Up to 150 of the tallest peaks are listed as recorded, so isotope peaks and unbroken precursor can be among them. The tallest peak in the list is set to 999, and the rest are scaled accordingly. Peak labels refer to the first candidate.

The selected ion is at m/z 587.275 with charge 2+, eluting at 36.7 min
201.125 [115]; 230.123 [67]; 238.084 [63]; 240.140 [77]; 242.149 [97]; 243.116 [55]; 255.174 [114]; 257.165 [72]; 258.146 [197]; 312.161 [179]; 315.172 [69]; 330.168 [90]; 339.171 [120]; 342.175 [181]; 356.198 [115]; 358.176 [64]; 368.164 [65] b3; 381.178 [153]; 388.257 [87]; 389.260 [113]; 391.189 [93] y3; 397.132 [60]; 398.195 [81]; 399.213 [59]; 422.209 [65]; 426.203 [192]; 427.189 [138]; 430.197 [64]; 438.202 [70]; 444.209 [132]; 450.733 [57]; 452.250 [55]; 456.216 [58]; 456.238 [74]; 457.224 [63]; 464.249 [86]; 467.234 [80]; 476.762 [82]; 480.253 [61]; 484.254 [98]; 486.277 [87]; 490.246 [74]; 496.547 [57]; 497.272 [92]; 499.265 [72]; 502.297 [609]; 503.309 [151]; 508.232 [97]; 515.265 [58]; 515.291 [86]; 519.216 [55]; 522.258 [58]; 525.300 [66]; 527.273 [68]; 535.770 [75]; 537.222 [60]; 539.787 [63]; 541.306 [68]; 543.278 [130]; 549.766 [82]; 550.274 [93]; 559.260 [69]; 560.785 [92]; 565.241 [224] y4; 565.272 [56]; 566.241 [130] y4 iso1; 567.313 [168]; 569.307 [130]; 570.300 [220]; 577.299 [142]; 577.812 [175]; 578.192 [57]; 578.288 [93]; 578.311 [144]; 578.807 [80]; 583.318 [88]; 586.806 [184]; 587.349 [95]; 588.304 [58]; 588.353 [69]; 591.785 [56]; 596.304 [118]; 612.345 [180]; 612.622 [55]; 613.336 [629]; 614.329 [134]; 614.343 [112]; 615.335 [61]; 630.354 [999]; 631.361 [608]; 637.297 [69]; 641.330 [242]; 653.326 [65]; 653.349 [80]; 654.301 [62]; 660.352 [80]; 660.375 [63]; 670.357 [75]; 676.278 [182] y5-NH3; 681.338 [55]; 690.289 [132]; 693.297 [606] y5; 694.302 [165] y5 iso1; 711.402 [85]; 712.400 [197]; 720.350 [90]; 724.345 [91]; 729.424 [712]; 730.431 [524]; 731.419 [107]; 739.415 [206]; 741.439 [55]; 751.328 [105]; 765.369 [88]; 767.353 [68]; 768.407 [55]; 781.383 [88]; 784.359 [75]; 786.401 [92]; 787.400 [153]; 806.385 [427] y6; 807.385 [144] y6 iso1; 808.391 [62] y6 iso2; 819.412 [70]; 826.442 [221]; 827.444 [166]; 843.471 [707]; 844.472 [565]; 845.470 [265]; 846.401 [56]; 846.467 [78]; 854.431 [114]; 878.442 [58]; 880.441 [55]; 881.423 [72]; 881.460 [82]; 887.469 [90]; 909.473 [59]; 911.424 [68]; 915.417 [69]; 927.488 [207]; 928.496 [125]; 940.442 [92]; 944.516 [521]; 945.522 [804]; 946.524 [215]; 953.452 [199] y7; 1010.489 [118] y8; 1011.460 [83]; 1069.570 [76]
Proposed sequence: YGFIQC[+71.0371]SER (fairly high, 90%)
Modifications: propionamide on C6; Molecular formula: C51H76N14O16S; Cleavages seen: 6 of 8; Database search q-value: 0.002; Protein: Cold shock domain-containing protein E1 (CSDE1, O75534); Protein positions: 37-45; Observed mass: 1172.535 Da; Termini: one end was not made by the enzyme

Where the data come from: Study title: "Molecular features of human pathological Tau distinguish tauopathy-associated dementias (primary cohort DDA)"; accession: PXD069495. The biological source of the sample is Homo sapiens. Recorded for this sample: material: cerebral cortex; clinical group: Alzheimer disease; extract: sarkosyl-insoluble fraction. The digesting enzyme was trypsin. Tandem mass spectra were obtained on timsTOF Pro.